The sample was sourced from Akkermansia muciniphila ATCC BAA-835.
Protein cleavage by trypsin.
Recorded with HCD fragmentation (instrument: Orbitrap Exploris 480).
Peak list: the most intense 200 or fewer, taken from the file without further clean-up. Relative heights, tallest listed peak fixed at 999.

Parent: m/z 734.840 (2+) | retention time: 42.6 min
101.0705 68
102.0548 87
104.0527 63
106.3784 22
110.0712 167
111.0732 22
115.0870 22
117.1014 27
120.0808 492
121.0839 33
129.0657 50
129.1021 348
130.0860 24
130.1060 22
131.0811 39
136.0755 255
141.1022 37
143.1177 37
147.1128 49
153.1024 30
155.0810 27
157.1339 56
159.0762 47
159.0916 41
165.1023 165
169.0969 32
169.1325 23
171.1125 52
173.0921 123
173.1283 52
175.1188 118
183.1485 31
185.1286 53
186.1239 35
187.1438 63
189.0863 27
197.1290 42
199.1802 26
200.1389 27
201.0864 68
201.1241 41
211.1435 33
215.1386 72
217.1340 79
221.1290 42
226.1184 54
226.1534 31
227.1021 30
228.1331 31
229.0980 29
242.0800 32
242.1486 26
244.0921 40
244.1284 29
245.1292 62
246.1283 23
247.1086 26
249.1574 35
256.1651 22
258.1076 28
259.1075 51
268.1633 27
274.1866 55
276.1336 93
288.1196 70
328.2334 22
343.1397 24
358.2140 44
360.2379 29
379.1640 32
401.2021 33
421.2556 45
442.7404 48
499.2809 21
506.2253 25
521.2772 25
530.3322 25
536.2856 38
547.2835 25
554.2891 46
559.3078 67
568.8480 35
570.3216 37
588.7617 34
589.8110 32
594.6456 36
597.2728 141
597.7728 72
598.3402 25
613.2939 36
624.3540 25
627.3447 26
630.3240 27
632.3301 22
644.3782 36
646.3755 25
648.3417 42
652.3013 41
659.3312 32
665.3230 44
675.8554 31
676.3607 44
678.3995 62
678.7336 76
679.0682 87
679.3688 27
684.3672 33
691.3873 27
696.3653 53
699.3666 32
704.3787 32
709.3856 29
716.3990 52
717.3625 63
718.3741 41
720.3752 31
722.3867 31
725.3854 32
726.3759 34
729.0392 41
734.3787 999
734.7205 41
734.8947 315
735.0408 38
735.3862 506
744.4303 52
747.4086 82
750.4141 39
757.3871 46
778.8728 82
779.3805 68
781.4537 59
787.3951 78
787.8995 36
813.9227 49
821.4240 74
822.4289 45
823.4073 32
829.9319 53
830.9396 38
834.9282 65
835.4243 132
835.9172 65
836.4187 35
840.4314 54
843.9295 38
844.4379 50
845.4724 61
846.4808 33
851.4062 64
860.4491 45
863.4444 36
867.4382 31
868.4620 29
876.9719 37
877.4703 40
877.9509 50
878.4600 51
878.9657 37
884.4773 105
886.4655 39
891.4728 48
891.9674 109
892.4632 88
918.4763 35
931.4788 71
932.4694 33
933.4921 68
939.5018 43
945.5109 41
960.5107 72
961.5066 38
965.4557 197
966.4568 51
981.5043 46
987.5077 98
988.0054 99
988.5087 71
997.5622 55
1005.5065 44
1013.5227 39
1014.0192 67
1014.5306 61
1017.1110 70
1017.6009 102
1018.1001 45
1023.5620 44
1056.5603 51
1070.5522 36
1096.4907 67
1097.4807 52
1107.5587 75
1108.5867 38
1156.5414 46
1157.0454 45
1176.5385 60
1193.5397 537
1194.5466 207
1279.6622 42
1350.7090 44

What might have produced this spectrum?
FQPMNWEDFVR [firm, 99%]

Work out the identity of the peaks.
101.0705 -> imm Q; 102.0548 -> imm E; 104.0527 -> imm M; 120.0808 -> imm F; 121.0839 -> imm F 13C; 159.0916 -> imm W; 175.1188 -> y(1); 259.1075 -> b(2)-NH3; 274.1866 -> y(2); 276.1336 -> b(2); 421.2556 -> y(3); 536.2856 -> y(4); 588.7617 -> y(9)-NH3²⁺; 597.2728 -> y(9)²⁺; 597.7728 -> y(9)²⁺ 13C; 652.3013 -> y(10)-H2O²⁺; 665.3230 -> y(5); 851.4062 -> y(6); 965.4557 -> y(7); 966.4568 -> y(7) 13C; 1096.4907 -> y(8); 1193.5397 -> y(9); 1194.5466 -> y(9) 13C
Probably mixed in: QYDAIRDGARPTGTAILPFLYATAFDTGKSPVTR, charge 5, m/z 734.79; its peaks: 744.4303 -> y(7); 960.5107 -> y(9); 1279.6622 -> y(12); 1350.7090 -> y(13)